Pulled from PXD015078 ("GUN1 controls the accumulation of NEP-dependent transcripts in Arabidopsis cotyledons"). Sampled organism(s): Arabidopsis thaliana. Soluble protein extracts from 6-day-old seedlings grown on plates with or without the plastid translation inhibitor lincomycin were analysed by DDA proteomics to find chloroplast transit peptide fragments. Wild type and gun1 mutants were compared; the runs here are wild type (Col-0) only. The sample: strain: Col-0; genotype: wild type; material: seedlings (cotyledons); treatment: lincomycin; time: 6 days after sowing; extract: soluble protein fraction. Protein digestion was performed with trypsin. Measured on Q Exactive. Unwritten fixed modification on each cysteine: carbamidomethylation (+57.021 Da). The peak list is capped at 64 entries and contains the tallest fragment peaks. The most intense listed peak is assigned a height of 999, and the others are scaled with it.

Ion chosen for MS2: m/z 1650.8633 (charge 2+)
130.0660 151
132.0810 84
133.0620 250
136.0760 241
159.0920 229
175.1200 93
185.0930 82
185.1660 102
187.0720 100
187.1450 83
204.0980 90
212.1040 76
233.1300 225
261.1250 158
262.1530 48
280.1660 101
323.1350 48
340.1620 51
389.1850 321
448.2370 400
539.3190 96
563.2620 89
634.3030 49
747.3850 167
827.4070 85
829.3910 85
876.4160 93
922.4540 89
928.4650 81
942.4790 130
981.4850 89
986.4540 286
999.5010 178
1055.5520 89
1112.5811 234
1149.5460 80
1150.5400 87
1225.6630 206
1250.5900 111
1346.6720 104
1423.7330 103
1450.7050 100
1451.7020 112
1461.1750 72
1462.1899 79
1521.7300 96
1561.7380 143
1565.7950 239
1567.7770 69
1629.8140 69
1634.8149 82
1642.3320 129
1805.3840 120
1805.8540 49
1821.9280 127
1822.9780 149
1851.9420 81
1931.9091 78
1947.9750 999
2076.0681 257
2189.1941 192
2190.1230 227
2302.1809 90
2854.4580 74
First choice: VAPSLAAGCTAILKPSELASLTCLELADICR - firm
Calculated mass: 3299.6928 Da
Precursor mass error: +5.8 ppm
Explained intensity: 49%
Cleavages seen: 19 of 30
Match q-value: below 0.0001
Protein: Aminoaldehyde dehydrogenase ALDH10A9, peroxisomal (ALDH10A9, Q9STS1)
Protein's organism: Arabidopsis thaliana
Residues whose order the peaks leave open: V1-A2, P3-A6, A7-C9, P15-E17, S20-L21, C23-L24, I29-C30
Assigned peaks:
175.12  y1
448.24  y3
563.26  y4
634.30  y5
747.39  y6
876.42  y7
1149.55  y9
1250.59  y10
1450.71  y12
1521.73  y13
1634.81  y14
1947.98  y17
2076.07  y18
2302.18  y20
1565.80  y29²⁺
539.32  b6
827.41  b9
928.47  b10
999.50  b11
1112.58  b12
1225.66  b13
981.49  b11-H2O
1642.33  p-NH3²⁺
185.09  internal-PS
187.07  internal-AD
1150.54  y9 13C
1451.70  y12 13C